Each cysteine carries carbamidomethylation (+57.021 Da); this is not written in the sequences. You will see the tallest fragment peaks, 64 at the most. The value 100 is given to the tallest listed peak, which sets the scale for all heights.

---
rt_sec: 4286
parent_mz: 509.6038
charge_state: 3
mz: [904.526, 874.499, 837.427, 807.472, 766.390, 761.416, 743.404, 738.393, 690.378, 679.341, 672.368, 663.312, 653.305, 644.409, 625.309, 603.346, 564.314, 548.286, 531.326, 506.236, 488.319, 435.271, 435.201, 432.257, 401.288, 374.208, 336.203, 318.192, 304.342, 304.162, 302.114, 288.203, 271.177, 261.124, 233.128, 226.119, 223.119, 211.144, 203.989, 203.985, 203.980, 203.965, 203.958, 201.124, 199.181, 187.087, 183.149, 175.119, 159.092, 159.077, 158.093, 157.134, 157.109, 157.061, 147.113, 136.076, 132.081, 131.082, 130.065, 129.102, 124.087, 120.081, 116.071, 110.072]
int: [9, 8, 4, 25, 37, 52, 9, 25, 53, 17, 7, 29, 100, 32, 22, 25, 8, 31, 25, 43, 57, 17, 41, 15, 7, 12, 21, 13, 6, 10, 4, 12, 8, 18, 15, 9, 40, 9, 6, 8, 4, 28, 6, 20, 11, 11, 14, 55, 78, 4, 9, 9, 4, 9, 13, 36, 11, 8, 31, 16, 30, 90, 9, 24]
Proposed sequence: RYDAFLASDSLIR (confidence 99%)
Formula: C68H107N19O21
Theoretical neutral mass: 1525.7889 Da
Share of listed intensity explained: 52%
Backbone bonds with an ion: 10 of 12
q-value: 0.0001
Precursor neutral mass: 1525.790 Da
Order not shown by the fragments: R1-D3
Ion assignments:
175.119	y1
288.203	y2
401.288	y3
488.319	y4
603.346	y5
690.378	y6
761.416	y7
874.499	y8
435.201	b3
506.236	b4
653.305	b5
766.390	b6
837.427	b7
157.109	y1-H2O
158.093	y1-NH3
271.177	y2-NH3
672.368	y6-H2O
743.404	y7-H2O
625.309	a5
738.393	a6
131.082	int AS-CO
159.077	int AS
201.124	int SL
120.081	imm. F
136.076	imm. Y

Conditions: Protease used: trypsin. Data acquired on Q Exactive.